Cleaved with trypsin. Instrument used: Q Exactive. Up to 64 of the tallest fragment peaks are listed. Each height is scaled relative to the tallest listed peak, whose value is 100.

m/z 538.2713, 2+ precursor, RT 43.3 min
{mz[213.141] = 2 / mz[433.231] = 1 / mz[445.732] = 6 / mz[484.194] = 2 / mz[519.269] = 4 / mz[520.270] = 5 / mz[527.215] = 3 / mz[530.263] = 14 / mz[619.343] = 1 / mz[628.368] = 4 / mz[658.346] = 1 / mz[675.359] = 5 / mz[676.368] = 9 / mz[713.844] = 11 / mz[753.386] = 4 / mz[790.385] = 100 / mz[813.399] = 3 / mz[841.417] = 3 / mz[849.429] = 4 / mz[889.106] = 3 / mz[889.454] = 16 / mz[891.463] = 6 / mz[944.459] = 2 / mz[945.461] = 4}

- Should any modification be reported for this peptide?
  No, none.

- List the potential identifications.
  1. WVDGVSWAR (very high)

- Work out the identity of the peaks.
  - 519.269: y4
- 675.359: y6
- 790.385: y7
- 889.454: y8